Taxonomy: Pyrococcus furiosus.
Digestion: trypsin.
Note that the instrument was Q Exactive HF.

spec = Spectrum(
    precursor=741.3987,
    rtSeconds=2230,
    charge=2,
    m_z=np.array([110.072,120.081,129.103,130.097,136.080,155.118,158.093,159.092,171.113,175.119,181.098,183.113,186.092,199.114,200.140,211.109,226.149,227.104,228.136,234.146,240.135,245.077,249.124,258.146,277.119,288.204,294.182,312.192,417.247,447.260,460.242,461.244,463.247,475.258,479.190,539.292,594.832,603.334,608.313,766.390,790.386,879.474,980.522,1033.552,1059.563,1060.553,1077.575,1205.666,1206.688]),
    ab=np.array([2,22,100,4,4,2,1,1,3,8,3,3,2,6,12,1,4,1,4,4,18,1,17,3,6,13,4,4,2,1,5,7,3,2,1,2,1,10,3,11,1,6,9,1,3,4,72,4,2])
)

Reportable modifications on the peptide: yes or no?
None to report.

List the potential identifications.
FEKPTIYWEIR
Confidence: 99%

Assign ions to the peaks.
120.081  imm F
158.093  y1-NH3
159.092  imm W
175.119  y1
240.135  int. EK-H2O
249.124  a2
258.146  int. EK
277.119  b2
288.204  y2
294.182  int. PTI-H2O
312.192  int. PTI
417.247  y3
475.258  int. PTIY
539.292  y8++
594.832  y9-NH3++
766.390  y5
980.522  y7
1059.563  y8-H2O
1060.553  y8-NH3
1077.575  y8
1205.666  y9